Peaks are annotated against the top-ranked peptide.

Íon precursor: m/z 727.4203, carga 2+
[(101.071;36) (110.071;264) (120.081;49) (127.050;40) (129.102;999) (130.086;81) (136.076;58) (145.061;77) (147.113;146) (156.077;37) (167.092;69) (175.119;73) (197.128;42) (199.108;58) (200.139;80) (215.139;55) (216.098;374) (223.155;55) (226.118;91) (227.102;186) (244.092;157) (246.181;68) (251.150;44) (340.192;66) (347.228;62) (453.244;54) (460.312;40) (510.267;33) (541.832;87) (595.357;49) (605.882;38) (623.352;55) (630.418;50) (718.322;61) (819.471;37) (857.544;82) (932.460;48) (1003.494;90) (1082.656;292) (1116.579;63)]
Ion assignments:
m/z 147.113: y1
m/z 246.181: y2
m/z 347.228: y3
m/z 460.312: y4
m/z 630.418: y6
m/z 857.544: y9
m/z 1082.656: y11
m/z 541.832: y11^2
m/z 605.882: y12^2
m/z 244.092: b2
m/z 129.102: y1-18
m/z 130.086: y1-17
m/z 145.061: a1
m/z 216.098: a2
m/z 453.244: internal PQGGI
m/z 510.267: internal PQGGIG
m/z 101.071: imm Q
Possible identities:
#1 (+57.02)-DAKPQGGIGLLTVK, probability 0.70

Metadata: This one is from Escherichia coli. The enzyme used for digestion was trypsin. Instrument: Q Exactive, HCD.